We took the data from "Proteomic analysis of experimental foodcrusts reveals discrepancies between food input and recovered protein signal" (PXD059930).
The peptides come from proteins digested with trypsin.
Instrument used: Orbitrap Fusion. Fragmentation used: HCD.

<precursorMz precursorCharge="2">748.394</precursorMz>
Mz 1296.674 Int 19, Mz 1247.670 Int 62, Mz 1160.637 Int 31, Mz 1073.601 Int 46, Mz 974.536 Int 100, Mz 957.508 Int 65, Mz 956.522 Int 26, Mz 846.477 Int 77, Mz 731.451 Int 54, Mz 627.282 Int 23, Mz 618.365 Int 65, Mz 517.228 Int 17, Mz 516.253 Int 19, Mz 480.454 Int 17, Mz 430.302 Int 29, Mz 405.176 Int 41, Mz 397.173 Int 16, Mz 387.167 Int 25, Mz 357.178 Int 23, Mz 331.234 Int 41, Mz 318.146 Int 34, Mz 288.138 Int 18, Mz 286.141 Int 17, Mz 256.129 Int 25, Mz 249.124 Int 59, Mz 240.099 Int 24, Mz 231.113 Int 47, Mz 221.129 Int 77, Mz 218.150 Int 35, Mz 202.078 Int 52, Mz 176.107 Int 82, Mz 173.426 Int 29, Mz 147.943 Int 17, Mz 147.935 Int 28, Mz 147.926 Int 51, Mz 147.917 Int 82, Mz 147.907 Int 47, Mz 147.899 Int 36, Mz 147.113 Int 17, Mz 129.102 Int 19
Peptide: FTSSVQDIGMVLAK - almost certain
Calculated monoisotopic mass: 1494.7752 Da
Explained intensity: 62%
Backbone bonds with an ion: 11 of 13
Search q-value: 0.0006
Interpreted peaks:
147.113: y1
218.150: y2
331.234: y3
430.302: y4
618.365: y6
731.451: y7
846.477: y8
974.536: y9
1073.601: y10
1160.637: y11
1247.670: y12
249.124: b2
129.102: y1-H2O
956.522: y9-H2O
957.508: y9-NH3
231.113: b2-H2O
318.146: b3-H2O
405.176: b4-H2O
221.129: a2
286.141: int DIG
288.138: int GMV
357.178: int QDI